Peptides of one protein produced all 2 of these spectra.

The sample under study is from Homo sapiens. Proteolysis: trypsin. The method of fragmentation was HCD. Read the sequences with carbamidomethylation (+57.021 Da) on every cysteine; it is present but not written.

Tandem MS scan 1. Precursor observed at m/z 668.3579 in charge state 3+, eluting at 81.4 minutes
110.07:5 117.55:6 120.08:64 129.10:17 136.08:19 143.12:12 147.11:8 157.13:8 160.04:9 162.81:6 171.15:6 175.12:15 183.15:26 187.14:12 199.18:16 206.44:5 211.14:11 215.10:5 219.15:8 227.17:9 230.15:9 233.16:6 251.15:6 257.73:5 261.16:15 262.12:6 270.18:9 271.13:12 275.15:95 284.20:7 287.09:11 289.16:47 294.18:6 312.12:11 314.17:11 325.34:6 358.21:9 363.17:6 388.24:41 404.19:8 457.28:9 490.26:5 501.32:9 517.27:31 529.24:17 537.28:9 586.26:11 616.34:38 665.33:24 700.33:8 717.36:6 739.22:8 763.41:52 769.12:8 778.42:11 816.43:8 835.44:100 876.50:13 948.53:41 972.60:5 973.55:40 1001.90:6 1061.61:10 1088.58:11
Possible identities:
1. EGFNVGIVVDPLFVLDNR [0.99]
Annotation:
Imm-F 120.08
y6 763.41
y2 289.16
y8 973.55
y5 616.34
y4 517.27
b5-H2O 529.24
y1 175.12
y7 876.50
y9 1088.58
VVD internal 314.17
b6-H2O 586.26
PLF internal 358.21
VGI internal 270.18
PLFV internal 457.28
b7-NH3 700.33
y3 404.19
b8 816.43
b7 717.36

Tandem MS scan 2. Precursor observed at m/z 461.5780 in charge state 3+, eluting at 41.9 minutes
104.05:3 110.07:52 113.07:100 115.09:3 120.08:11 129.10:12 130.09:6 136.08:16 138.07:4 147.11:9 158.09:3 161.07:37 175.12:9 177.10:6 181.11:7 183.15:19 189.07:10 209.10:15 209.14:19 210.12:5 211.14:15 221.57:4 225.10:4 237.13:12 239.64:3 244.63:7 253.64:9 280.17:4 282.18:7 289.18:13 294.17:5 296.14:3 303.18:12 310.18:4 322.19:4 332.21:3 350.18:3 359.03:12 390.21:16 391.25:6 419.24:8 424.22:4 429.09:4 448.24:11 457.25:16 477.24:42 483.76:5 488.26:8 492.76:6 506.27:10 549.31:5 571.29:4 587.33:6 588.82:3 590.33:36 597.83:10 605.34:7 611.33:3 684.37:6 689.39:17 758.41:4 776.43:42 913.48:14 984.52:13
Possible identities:
1. GMPLAHSVLSSGAR [0.99]
Annotation:
Imm-H 110.07
y5 477.24
y8 776.43
a2 161.07
y6 590.33
PL-CO internal 183.15
y7 689.39
y9^2 457.25
y4 390.21
AH internal 209.10
PL internal 211.14
y9 913.48
y10 984.52
y3 303.18
y9-H2O^2 448.24
b2 189.07
y12^2 597.83
PLAHS internal 506.27
y1 175.12
b10-H2O^2 488.26
PLAH internal 419.24
PLA internal 282.18
AH-CO internal 181.11
PLAHSV internal 605.34
y10^2 492.76
y11^2 549.31
y10-H2O^2 483.76
HS internal 225.10
y8-H2O 758.41
LAH internal 322.19
y12-H2O^2 588.82
y1-NH3 158.09
AHS internal 296.14
Imm-M 104.05

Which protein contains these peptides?
Long-chain fatty acid transport protein 5 (SLC27A5, Q9Y2P5).

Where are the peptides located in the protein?
GMPLAHSVLSSGAR (210-223), EGFNVGIVVDPLFVLDNR (651-668).

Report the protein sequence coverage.
Residue count: 32 covered of 690 total (5%).